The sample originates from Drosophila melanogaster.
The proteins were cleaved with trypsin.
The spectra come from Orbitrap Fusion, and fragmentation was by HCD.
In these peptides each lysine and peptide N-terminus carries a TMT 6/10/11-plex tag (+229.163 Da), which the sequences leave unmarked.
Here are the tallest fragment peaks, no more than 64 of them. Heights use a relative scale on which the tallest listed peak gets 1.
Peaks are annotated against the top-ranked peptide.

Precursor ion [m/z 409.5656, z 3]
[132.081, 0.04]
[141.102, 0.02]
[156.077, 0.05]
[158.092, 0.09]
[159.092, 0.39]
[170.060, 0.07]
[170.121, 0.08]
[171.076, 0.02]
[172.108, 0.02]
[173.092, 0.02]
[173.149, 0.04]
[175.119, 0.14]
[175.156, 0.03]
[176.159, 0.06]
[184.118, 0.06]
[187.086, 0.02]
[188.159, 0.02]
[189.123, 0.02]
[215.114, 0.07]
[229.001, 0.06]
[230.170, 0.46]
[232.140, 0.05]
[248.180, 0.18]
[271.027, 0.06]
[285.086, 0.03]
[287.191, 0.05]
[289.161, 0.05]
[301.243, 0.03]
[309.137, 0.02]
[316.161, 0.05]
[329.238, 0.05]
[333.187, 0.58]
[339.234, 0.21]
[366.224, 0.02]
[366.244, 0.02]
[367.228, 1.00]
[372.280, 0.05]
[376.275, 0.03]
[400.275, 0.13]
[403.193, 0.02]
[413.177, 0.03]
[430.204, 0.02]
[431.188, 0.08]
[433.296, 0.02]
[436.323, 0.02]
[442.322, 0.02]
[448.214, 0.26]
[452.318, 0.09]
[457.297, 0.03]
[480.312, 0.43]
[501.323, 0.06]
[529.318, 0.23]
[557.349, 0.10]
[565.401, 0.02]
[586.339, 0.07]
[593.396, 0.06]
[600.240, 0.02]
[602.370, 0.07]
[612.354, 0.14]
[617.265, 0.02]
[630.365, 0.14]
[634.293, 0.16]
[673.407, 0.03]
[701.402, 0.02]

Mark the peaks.
ion	m/z
y1 +R	175.12
y2 +G	232.14
y3 +T	333.19
y4 +D	448.21
y5 +W	634.29
b1 +H	367.23
b1^2+	184.12
b2 +L	480.31
b3 +L	593.40
y1-NH3	158.09
y2-NH3	215.11
y3-NH3	316.16
y4-H2O	430.20
y4-NH3	431.19
y5-NH3	617.27
y5-NH3^2+	309.14
a1	339.23
a2	452.32
a3	565.40
imm(W)	159.09
intact tag	230.17

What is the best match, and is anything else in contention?
- HLLWDTGR, 0.99

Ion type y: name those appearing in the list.
y1, y2, y3, y4 and y5.

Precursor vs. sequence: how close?
The mass error is -1.7 ppm, as the calculated m/z is 409.5663.